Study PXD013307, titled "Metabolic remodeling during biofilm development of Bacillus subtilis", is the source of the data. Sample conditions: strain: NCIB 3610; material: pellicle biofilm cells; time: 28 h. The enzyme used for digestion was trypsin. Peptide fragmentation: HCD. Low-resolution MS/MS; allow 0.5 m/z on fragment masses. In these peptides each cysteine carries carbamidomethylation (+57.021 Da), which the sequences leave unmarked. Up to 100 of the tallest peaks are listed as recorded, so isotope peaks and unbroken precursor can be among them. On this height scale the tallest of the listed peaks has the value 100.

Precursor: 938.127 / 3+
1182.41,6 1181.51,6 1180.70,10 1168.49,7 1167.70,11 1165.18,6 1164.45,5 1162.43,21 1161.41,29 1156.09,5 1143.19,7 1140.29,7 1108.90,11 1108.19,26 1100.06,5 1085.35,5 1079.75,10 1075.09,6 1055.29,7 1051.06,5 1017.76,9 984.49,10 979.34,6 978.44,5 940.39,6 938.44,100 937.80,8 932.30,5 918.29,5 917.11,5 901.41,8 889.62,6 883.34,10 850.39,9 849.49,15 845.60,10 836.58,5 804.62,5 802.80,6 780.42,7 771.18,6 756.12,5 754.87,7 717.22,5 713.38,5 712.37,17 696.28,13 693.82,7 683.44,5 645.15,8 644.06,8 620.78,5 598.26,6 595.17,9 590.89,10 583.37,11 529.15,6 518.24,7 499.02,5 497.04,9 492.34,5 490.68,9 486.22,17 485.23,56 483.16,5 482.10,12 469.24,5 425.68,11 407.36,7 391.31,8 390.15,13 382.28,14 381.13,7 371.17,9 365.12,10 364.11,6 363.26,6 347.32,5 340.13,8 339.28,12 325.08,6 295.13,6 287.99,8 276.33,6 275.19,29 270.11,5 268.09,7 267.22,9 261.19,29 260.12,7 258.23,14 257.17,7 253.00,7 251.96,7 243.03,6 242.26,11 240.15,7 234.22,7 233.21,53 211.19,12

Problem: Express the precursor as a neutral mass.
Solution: 2811.359 Da, the result of (m/z minus 1.00728) times 3.

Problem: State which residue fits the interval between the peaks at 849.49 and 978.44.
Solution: A gap of 128.95 fits glutamate (E), residue mass 129.04.

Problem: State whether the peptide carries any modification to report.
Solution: No, none to report.

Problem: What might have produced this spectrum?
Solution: {"FLEQFDHEDPSTWTTEHNIPLKK": "99%"}

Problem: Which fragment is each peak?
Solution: 233.21 [a2], 257.17 [y2-H2O], 261.19 [b2], 275.19 [y2], 371.17 [y3-NH3], 390.15 [b3], 485.23 [y4], 486.22 [y4 isotope], 518.24 [b4], 712.37 [y6], 713.38 [y6 isotope], 849.49 [y7], 850.39 [y7 isotope], 978.44 [y8], 1051.06 [b17^2+], 1108.19 [b18^2+], 1161.41 [b9], 1162.43 [b9 isotope], 1164.45 [b19^2+], 1180.70 [y10], 1181.51 [y10 isotope]

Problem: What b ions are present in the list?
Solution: b2, b3, b4, b9, b17, b18 and b19.